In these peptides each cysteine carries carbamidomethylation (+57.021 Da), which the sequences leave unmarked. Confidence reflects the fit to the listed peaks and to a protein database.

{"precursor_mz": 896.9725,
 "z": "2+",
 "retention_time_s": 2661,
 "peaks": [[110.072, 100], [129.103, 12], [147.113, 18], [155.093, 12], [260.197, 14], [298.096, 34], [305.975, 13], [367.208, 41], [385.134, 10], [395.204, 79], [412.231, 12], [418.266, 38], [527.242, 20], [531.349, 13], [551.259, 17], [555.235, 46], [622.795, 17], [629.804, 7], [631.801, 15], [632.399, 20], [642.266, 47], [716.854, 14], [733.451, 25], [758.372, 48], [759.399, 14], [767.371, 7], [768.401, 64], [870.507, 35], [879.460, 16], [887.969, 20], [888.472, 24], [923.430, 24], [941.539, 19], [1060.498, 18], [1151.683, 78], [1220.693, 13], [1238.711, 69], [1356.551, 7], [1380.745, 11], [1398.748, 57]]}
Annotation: 147.113 -> y1, 260.197 -> y2, 418.266 -> y4, 531.349 -> y5, 632.399 -> y6, 733.451 -> y7, 870.507 -> y8, 941.539 -> y9, 1151.683 -> y11, 1238.711 -> y12, 1398.748 -> y13, 768.401 -> y14++, 395.204 -> b4, 555.235 -> b5, 642.266 -> b6, 923.430 -> b9, 1060.498 -> b10, 631.801 -> b12++, 716.854 -> b14++, 767.371 -> b15++, 129.103 -> y1-H2O, 1220.693 -> y12-H2O, 1380.745 -> y13-H2O, 759.399 -> y14-H2O++, 622.795 -> b12-H2O++, 758.372 -> b15-H2O++, 367.208 -> a4, 527.242 -> a5, 887.969 -> prec-H2O++, 298.096 -> internal HC, 110.072 -> immonium H, 888.472 -> prec-H2O++ M+1
Ranked matches:
1) SGIHCSPLAHTTLGTLK (firm, 99%)
Elemental formula: C77H129N23O24S
Theoretical neutral mass: 1791.9302 Da
Precursor mass error: +0.2 ppm
Matched intensity: 92%
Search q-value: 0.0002
Protein: cysteine desulfurase (CD630_36700, Q181S2)
Protein positions: 333-349
Species: Clostridioides difficile
Precursor neutral mass: 1791.930 Da

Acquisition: The sample was taken from Clostridioides difficile 630. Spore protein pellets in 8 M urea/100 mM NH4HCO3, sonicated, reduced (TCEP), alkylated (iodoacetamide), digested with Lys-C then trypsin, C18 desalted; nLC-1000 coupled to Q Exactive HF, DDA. The peptides result from digestion with trypsin. Peptides were fragmented with HCD and the spectra were recorded on Q Exactive HF.